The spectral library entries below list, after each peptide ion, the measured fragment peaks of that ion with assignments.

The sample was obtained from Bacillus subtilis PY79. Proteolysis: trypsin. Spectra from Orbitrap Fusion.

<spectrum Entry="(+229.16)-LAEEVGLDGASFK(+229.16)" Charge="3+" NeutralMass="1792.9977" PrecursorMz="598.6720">
<Mz>102.055 110.072 120.081 136.076 143.118 169.134 183.150 230.171 248.182 259.268 286.141 343.255 354.167 376.277 414.293 505.320 520.331 523.346 543.336 570.346 610.378 644.384 669.438 672.379 681.415 730.469 738.437 743.452 771.447 810.458 828.469 853.464 883.610 911.611 996.700 1024.691 1056.580 1137.779 1265.823 1267.826</Mz>
<ab>62 136 132 102 87 67 102 404 100 999 69 86 88 691 100 92 207 352 223 79 489 129 64 784 77 331 177 59 277 90 786 137 87 174 61 255 73 140 199 328</ab>
<annotation>"E immonium" "" "F immonium" "" "" "" "" "tag ion" "" "" "internal-EVG" "b1" "" "y1" "b2" "" "" "y2" "b3" "" "y3" "a4" "" "b4" "y4" "" "y5" "a5" "b5" "b6-H2O" "b6" "y6" "" "" "" "" "b8" "" "" ""</annotation>
</spectrum>
Confidence: 0.99

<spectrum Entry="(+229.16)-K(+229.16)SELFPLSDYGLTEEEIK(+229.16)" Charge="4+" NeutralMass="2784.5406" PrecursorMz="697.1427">
<Mz>102.055 136.076 183.150 203.103 230.171 231.098 241.083 259.093 259.271 376.277 413.204 489.361 560.325 618.404 631.362 747.447 760.405 775.511 803.506 859.475 876.490 888.595 916.589 977.536 1035.661 1063.657 1160.711 1245.800 1273.795 1342.817 1360.825 1457.853 1475.849 1610.924 1638.918 1695.939 2287.300 2358.404 2445.428 2558.512</Mz>
<ab>27 120 37 26 119 49 31 24 347 322 54 204 37 141 49 140 161 29 146 78 80 64 243 62 168 716 129 50 198 40 114 128 999 78 116 365 37 27 84 51</ab>
<annotation>"E immonium" "Y immonium" "" "internal-TE-CO" "tag ion" "internal-TE" "internal-EE-H2O" "internal-EE" "" "y1" "internal-PLSD" "y2" "" "y3" "" "y4" "" "a3" "b3" "" "y5" "a4" "b4" "y6" "a5" "b5" "b6" "a7" "b7" "b8-H2O" "b8" "b9-H2O" "b9" "a10" "b10" "b11" "" "" "" ""</annotation>
</spectrum>
Confidence: 0.99

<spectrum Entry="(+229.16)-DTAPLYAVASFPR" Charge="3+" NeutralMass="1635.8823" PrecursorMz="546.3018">
<Mz>120.081 136.076 143.118 169.134 171.113 175.119 207.113 230.171 235.108 248.181 255.146 259.271 272.172 345.198 376.277 402.216 419.242 446.246 447.314 473.257 489.288 506.274 517.283 577.311 586.342 592.352 614.337 655.364 673.374 676.380 699.426 727.421 747.417 767.435 786.458 862.489 890.485 910.480 933.526 961.521</Mz>
<ab>86 524 50 31 31 44 44 121 36 32 213 319 74 45 245 46 54 114 85 31 65 249 662 488 36 107 261 34 90 303 204 999 280 46 85 63 198 159 53 150</ab>
<annotation>"F immonium" "Y immonium" "internal-AV-CO" "" "internal-AV" "y1" "internal-YA-CO" "tag ion" "internal-YA" "" "y2-NH3" "" "y2" "b1" "" "y3-NH3" "y3" "b2" "" "" "a3" "y4" "b3" "y5" "" "" "b4" "" "" "y6" "a5" "b5" "y7" "" "" "a6" "b6" "y8" "" "b7"</annotation>
</spectrum>
Confidence: 0.99